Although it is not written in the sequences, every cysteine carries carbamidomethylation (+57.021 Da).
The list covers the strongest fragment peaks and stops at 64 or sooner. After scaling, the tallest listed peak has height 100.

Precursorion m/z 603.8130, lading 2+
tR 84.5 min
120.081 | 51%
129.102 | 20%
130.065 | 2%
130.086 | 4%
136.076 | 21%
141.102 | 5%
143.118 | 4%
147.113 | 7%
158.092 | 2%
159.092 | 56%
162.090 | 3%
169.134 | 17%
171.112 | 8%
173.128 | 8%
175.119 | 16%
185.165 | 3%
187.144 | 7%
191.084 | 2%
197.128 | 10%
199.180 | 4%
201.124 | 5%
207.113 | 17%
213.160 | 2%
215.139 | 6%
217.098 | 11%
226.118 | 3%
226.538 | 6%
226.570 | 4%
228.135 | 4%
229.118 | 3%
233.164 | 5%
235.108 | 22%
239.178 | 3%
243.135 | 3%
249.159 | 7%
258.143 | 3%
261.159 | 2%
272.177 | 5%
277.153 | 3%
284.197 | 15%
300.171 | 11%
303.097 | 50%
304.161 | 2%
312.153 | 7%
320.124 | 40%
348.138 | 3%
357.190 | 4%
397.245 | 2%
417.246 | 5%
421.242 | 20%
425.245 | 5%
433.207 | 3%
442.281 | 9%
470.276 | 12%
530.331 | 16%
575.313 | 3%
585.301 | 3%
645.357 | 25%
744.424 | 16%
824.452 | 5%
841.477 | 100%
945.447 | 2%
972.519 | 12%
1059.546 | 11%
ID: FSMPVDILER, confident, 99%
Molecular formula: C54H87N13O16S; Theoretical neutral mass: 1205.6114 Da; Precursor mass error: +0.0 ppm; Cleavages seen: 9 of 9; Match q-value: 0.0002; Protein's organism: Fervidobacterium pennivorans; Precursor neutral mass: 1205.611 Da
Fragment annotation: 175.12: y1, 304.16: y2, 417.25: y3, 530.33: y4, 645.36: y5, 744.42: y6, 841.48: y7, 421.24: y7^2+, 972.52: y8, 1059.55: y9, 235.11: b2, 158.09: y1-17, 824.45: y7-17, 217.10: b2-18, 348.14: b3-18, 207.11: a2, 169.13: PV-28 internal, 197.13: PV internal, 201.12: DI-28 internal, 215.14: LE-28 internal, 229.12: DI internal, 243.14: LE internal, 312.15: PVD internal, 120.08: imm(F)

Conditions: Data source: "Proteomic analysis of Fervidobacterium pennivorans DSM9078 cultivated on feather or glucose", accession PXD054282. The sample was sourced from Fervidobacterium pennivorans DSM 9078. Sample details: strain: DSM 9078; genome: CP003260. The proteins had been digested by trypsin. The data come from Orbitrap Exploris 480.